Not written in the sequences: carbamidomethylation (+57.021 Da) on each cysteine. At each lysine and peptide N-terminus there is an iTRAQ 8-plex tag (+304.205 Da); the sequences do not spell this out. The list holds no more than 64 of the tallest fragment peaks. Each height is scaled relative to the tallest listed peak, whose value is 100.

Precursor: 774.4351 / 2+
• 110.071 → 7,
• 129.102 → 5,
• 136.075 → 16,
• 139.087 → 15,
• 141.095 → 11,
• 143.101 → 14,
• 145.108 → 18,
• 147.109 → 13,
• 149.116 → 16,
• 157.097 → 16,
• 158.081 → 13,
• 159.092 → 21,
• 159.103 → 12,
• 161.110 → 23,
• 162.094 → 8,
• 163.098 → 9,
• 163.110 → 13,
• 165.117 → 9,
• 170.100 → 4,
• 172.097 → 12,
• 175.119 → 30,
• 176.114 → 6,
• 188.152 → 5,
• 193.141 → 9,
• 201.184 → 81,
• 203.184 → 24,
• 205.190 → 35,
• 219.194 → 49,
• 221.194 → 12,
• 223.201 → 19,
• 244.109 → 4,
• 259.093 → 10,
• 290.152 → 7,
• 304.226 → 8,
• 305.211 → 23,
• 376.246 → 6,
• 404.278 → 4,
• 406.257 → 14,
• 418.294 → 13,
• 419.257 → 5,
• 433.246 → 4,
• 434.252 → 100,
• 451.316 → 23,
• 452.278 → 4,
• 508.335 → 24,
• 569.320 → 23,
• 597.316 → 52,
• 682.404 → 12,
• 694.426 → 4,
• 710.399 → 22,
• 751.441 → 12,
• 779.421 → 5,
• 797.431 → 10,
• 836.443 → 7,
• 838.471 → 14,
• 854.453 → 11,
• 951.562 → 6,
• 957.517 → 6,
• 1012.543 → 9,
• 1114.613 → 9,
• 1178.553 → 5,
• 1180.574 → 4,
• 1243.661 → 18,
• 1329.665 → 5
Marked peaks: 451.316 [y1], 508.335 [y2], 694.426 [y3], 751.441 [y4], 838.471 [y5], 951.562 [y6], 1114.613 [y7], 434.252 [b1], 597.316 [b2], 710.399 [b3], 797.431 [b4], 854.453 [b5], 779.421 [b4-H2O], 836.443 [b5-H2O], 406.257 [a1], 569.320 [a2], 682.404 [a3], 136.075 [immonium Y], 159.092 [immonium W], 305.211 [intact tag]
Candidate peptides:
* EYLSGWGK (high)
Modifications: only the fixed ones; Theoretical neutral mass: 1546.8605 Da; Precursor mass error: -3.1 ppm; Intensity explained: 41%; Bonds covered: 7 of 7; Source protein: Acetyl-coa carboxylase (ACC1, B7G7S4); Location: 1753-1760; Neutral mass: 1546.856 Da; Order not fixed by the main ion series: none

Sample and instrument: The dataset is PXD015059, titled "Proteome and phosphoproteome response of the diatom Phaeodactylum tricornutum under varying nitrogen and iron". Species of origin: Phaeodactylum tricornutum. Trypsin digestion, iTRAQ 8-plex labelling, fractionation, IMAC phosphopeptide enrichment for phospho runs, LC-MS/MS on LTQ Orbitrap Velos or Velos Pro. Protease used: trypsin. Spectrometer: LTQ Orbitrap Velos.